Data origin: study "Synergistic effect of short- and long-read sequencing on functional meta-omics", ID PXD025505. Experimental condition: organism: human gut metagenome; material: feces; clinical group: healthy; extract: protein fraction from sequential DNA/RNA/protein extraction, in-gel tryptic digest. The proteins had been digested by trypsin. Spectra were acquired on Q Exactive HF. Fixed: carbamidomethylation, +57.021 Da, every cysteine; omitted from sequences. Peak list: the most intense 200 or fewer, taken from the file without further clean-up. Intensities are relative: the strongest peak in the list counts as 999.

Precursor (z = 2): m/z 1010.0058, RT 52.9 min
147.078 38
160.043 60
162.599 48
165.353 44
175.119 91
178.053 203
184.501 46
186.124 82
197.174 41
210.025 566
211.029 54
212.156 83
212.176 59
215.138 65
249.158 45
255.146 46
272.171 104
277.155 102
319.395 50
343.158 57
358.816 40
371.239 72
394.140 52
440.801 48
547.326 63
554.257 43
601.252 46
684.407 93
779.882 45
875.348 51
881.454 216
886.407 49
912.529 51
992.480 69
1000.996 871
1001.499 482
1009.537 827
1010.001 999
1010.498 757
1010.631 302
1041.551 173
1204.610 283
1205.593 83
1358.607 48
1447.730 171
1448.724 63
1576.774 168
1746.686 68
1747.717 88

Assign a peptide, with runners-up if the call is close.
1. EQGKEDKYEEVLAEVPR (prob. 99%)

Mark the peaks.
precursor^2+	1010.001
precursor-H2O^2+	1000.996
precursor^2+ isotope	1010.498
precursor-H2O^2+ isotope	1001.499
y10	1204.610
y15^2+	881.454
y9	1041.551
y12	1447.730
y13	1576.774
y2	272.171
y6	684.407
y1	175.119
internal GK	186.124
y3	371.239
y12 isotope	1448.724
y8	912.529
y2-NH3	255.146
y13-H2O^2+	779.882
b9^2+	554.257

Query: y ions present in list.
y1, y2, y3, y6, y8, y9, y10, y12, y13 and y15.

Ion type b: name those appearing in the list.
b9.

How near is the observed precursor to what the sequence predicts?
Error +0.7 ppm vs. calculated m/z 1010.0051.

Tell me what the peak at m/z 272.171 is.
m/z: 272.171 | Ion: y2 | Description: the last 2 residues (PR), charge 1+